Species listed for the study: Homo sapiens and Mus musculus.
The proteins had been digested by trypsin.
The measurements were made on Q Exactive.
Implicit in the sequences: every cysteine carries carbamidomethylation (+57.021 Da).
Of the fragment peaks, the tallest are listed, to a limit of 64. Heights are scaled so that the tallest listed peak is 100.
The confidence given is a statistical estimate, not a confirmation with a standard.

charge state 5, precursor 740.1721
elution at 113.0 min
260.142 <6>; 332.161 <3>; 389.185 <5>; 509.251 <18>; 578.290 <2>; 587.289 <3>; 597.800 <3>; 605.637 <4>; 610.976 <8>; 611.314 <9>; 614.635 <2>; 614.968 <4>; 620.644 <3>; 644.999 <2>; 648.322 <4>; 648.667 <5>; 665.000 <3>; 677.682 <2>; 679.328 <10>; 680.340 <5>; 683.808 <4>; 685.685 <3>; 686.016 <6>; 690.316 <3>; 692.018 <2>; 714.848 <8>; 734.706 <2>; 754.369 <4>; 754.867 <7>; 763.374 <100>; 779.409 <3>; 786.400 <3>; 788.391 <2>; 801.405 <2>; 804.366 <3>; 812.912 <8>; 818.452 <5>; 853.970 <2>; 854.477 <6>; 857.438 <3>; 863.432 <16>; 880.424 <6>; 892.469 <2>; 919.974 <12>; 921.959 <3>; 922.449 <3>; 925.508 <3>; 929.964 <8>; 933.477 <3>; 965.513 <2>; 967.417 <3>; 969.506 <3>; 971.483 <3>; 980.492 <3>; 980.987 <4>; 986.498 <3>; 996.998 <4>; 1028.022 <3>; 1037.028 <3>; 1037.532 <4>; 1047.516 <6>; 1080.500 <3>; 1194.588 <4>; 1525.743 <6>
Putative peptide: MKETAENYLGHTAKNAVITVPAYFNDSQRQATK
Estimated probability: 99%
Molecular formula: C161H254N46O52S; Precursor error: -3.4 ppm; Share of listed intensity explained: 69%; Bonds covered: 17 of 32; Neutral mass: 3695.824 Da
Ion assignments:
260.142 <6> (b2); 332.161 <3> (int. PAY); 389.185 <5> (b3); 509.251 <18> (y13³⁺); 578.290 <2> (none); 587.289 <3> (b16³⁺); 597.800 <3> (y10²⁺); 605.637 <4> (none); 610.976 <8> (none); 611.314 <9> (none); 614.635 <2> (none); 614.968 <4> (none); 620.644 <3> (none); 644.999 <2> (none); 648.322 <4> (none); 648.667 <5> (none); 665.000 <3> (none); 677.682 <2> (none); 679.328 <10> (y11²⁺); 680.340 <5> (none); 683.808 <4> (none); 685.685 <3> (none); 686.016 <6> (none); 690.316 <3> (b6); 692.018 <2> (none); 714.848 <8> (y12²⁺); 734.706 <2> (none); 754.369 <4> (y13-H2O²⁺); 754.867 <7> (y13-NH3²⁺); 763.374 <100> (y13²⁺); 779.409 <3> (none); 786.400 <3> (none); 788.391 <2> (none); 801.405 <2> (none); 804.366 <3> (b7); 812.912 <8> (y14²⁺); 818.452 <5> (y7); 853.970 <2> (none); 854.477 <6> (none); 857.438 <3> (none); 863.432 <16> (y15²⁺); 880.424 <6> (b16²⁺); 892.469 <2> (none); 919.974 <12> (y16²⁺); 921.959 <3> (none); 922.449 <3> (none); 925.508 <3> (none); 929.964 <8> (b17²⁺); 933.477 <3> (y8); 965.513 <2> (none); 967.417 <3> (b8); 969.506 <3> (y17²⁺); 971.483 <3> (none); 980.492 <3> (none); 980.987 <4> (none); 986.498 <3> (b18²⁺); 996.998 <4> (none); 1028.022 <3> (b19-H2O²⁺); 1037.028 <3> (b19²⁺); 1037.532 <4> (b19²⁺+i); 1047.516 <6> (y9); 1080.500 <3> (b9); 1194.588 <4> (y10); 1525.743 <6> (y13)